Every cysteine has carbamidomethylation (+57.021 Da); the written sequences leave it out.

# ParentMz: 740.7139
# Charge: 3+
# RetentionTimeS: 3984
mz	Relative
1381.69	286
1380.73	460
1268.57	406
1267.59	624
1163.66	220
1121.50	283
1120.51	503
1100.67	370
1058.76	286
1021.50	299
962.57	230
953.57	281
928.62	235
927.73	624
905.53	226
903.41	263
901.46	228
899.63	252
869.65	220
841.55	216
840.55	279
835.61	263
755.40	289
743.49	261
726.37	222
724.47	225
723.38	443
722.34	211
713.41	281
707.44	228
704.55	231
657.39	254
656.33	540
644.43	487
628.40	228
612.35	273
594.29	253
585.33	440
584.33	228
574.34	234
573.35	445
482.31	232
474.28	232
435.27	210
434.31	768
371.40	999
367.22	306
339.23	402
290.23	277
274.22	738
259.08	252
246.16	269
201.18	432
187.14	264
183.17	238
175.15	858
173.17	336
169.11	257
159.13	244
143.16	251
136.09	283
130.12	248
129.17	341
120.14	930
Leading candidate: (-17.03)-QAAIDEGTDHVFLVPAVVEAR
Confidence: secure
Other possibilities: none found
PTMs: cyclisation to pyroglutamate on the N-terminus | Formula: C99H154N26O32 | Monoisotopic mass: 2219.1222 Da | Mass error: -1.1 ppm | Explained intensity: 49% | Protein match: Carboxylic ester hydrolase (A0A913X6Z6) | Protein's organism: Exaiptasia diaphana
Peak labels:
m/z 120.14: immonium F
m/z 175.15: y1
m/z 183.17: b2
m/z 246.16: y2
m/z 339.23: a4
m/z 367.22: b4
m/z 371.40: y7 2+
m/z 474.28: y4
m/z 482.31: b5
m/z 573.35: y5
m/z 594.29: b6-NH3
m/z 644.43: y6
m/z 656.33: y18 3+
m/z 726.37: y13 2+
m/z 840.55: y8
m/z 927.73: y17 2+
m/z 953.57: y9
m/z 1021.50: b10
m/z 1100.67: y10
m/z 1120.51: b11
m/z 1121.50: b11 M+1
m/z 1267.59: b12
m/z 1268.57: b12 M+1
m/z 1380.73: b13
m/z 1381.69: b13 M+1

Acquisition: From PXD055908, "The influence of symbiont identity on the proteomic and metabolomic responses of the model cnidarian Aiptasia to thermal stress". The sample is from Exaiptasia diaphana. The sample: material: host tissue fraction (symbionts removed). Digest: trypsin. Instrument: Orbitrap Fusion Lumos (fragmentation by HCD). Expect fragment mass errors of up to 0.5 m/z.